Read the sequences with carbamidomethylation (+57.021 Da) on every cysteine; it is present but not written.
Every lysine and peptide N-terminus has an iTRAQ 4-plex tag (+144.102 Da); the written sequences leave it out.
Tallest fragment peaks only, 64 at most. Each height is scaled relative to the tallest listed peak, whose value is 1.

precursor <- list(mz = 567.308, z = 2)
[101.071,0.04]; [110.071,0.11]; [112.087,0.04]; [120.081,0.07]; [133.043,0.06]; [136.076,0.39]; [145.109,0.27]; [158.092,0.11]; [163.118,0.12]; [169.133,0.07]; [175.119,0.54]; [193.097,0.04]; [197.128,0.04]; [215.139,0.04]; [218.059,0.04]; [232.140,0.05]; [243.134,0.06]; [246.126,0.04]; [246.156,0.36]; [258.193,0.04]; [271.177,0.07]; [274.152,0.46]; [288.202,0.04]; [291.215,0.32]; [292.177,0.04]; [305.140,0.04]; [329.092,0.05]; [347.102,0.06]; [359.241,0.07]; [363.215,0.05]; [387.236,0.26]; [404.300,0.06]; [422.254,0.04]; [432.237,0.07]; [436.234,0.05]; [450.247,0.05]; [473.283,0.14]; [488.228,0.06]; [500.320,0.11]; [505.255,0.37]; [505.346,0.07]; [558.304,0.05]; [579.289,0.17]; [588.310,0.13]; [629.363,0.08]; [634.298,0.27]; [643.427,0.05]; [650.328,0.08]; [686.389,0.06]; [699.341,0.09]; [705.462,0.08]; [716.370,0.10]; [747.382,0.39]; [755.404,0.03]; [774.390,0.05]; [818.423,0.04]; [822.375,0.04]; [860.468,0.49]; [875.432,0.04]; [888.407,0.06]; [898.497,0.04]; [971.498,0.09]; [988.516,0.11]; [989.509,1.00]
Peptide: EIIEGCIR
Reliability: high, 99%
Alternatives: n/a
PTMs: only the fixed ones; Formula: C45[13C]3H84N13[15N]O15S; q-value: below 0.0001; Observed mass: 1132.601 Da; Residues the ladder does not order: none
Fragment assignments:
112.087 R-NH3 immonium
133.043 C(cam) immonium
145.109 tag ion
158.092 y1-NH3
175.119 y1
215.139 int. IE-CO
218.059 int. GC
243.134 int. IE
246.156 a1
271.177 y2-NH3
274.152 b1
288.202 y2
329.092 int. EGC-H2O
347.102 int. EGC
359.241 a2
387.236 b2
488.228 y4-NH3
500.320 b3
505.255 y4
558.304 p-H2O 2+
629.363 b4
634.298 y5
686.389 b5
747.382 y6
860.468 y7

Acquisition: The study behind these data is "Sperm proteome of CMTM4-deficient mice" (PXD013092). The sample under study is from Mus musculus. Experimental condition: material: sperm; itraq mix: Cmtm4 knockout and wild type. Proteolytic enzyme: trypsin. Instrument for these spectra: Q Exactive.